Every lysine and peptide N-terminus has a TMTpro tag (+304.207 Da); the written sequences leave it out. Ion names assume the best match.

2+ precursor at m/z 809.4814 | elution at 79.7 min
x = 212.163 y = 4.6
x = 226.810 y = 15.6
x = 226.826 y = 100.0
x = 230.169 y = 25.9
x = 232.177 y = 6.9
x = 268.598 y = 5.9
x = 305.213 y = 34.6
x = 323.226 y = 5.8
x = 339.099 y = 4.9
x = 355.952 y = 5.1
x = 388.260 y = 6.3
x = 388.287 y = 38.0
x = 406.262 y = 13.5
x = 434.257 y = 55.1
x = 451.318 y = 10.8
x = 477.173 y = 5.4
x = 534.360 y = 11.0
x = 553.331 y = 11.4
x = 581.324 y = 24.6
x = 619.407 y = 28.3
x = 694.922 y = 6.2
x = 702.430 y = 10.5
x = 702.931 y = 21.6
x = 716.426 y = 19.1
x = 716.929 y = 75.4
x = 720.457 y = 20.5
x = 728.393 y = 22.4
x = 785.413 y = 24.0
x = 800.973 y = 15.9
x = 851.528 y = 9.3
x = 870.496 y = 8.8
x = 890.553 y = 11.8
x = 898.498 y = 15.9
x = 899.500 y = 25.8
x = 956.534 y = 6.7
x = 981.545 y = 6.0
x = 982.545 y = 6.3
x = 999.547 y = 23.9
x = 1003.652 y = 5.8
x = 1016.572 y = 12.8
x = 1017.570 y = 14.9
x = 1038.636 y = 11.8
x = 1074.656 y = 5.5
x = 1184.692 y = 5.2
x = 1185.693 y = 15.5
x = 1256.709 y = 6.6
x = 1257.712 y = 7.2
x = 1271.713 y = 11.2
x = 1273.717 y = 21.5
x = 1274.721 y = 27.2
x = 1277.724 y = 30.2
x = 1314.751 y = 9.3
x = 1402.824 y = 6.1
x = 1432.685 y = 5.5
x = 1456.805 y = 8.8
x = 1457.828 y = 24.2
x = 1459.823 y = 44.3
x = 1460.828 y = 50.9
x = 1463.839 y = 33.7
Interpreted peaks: 619.41 -> y3, 720.46 -> y4, 890.55 -> y6, 1184.69 -> y8, 434.26 -> b1, 581.32 -> b2, 728.39 -> b3, 785.41 -> b4, 898.50 -> b5, 999.55 -> b6, 716.43 -> b7++, 406.26 -> a1, 553.33 -> a2, 870.50 -> a5, 305.21 -> cleaved tag
Sequence: EFFGLTKPA (99%)
Modifications: only the fixed ones
Chemical formula: C65[13C]14H122N12[15N]4O19
Precursor error: +3.7 ppm
Explained intensity: 29%
Order taken from the database: P8-A9

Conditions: Digestion of the proteins employed trypsin. The mass spectrometer was Orbitrap Fusion Lumos.